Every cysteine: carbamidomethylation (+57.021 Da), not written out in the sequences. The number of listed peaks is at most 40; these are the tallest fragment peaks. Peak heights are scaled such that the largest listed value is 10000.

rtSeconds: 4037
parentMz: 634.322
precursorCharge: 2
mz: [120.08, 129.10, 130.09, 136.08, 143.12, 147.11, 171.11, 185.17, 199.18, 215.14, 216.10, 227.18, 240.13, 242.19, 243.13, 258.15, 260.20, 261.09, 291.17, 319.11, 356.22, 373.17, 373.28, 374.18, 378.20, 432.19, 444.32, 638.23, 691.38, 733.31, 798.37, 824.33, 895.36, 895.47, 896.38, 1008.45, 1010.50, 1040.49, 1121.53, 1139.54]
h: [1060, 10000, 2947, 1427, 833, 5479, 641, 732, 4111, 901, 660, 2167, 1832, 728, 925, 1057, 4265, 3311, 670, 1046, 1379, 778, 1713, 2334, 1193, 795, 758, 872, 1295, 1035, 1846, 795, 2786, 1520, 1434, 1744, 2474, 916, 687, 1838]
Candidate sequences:
1) KEDGFSCALLK	0.99
Modified residues: only the fixed ones
Formula: C55H90N14O18S
Calculated mass: 1266.6278 Da
Matched intensity: 71%
Cleavages seen: 8 of 10
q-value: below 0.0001
Source protein: CRISPR-associated regulatory protein, DevR family (cst2, D5RD29)
Location: 254-264
Species: Fusobacterium nucleatum
Precursor neutral mass: 1266.629 Da
Peak labels:
y(1): 147.11
y(2): 260.20
y(3): 373.28
y(4): 444.32
y(6): 691.38
y(8): 895.47
y(9): 1010.50
y(10): 1139.54
b(2): 258.15
b(3): 373.17
b(7): 824.33
b(8): 895.36
b(9): 1008.45
b(10): 1121.53
y(1)-H2O: 129.10
y(1)-NH3: 130.09
y(2)-H2O: 242.19
b(2)-H2O: 240.13
internal LL-CO: 199.18
internal LL: 227.18
internal SCA: 319.11
internal SCAL: 432.19
imm. F: 120.08

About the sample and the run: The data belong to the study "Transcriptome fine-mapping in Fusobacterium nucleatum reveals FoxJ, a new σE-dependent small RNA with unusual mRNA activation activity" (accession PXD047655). The biological material was derived from Fusobacterium nucleatum subsp. nucleatum ATCC 23726. The sample: strain: ATCC 23726; material: cells; genome: NZ_CP028109.1. Protease: trypsin. The fragmentation method was HCD, and the measurements were made on Orbitrap Fusion.